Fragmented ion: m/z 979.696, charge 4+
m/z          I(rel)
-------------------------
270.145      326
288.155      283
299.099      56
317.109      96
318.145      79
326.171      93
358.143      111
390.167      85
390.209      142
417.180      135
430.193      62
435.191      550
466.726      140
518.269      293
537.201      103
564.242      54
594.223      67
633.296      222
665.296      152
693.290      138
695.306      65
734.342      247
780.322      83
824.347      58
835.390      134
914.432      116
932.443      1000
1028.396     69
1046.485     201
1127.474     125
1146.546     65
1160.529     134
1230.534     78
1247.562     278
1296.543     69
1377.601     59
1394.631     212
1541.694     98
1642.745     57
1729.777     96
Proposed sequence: SSLM[+15.9949]PYEM[+15.9949]GVSSINSDLETLSTFFSNNPTTDQTNR
Confidence: almost certain
PTMs: oxidation on M4 and oxidation on M8; Molecular formula: C164H255N43O64S2; Intensity explained: 88%; Bond coverage: 18 of 34; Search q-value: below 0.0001; Protein: Methyl-accepting chemotaxis protein (VSAL_II0170, B6EQF2); Observed mass: 3914.755 Da; Order not shown by the fragments: S1-L3, P5-Y6, M8-V10, S11-L20, T33-R35
Matched peaks: 270.145 (b3-18), 288.155 (b3), 299.099 (int(NSD-18)), 317.109 (int(NSD)), 390.167 (int(PYE)), 390.209 (y3), 417.180 (b4-18), 430.193 (int(INSD)), 435.191 (b4), 466.726 (y8^2), 518.269 (y4), 537.201 (int(M[+15.9949]PYE)), 594.223 (int(PYEM[+15.9949]G)), 633.296 (y5), 693.290 (int(PYEM[+15.9949]GV)), 695.306 (b6), 734.342 (y6), 824.347 (b7), 835.390 (y7), 914.432 (y8-18), 932.443 (y8), 1046.485 (y9), 1127.474 (b10), 1160.529 (y10), 1230.534 (y11-17), 1247.562 (y11), 1377.601 (y12-17), 1394.631 (y12), 1541.694 (y13), 1642.745 (y14), 1729.777 (y15)

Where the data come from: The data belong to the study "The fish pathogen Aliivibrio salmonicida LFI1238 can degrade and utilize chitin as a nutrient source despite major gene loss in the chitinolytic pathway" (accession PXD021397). The sample analysed here came from Aliivibrio salmonicida LFI1238. The sample: strain: LFI1238; medium: minimal medium with 1% beta-chitin as sole carbon source; time: mid-exponential phase. The peptides come from proteins digested with trypsin. Instrument used: Q Exactive. Fragmentation used: HCD.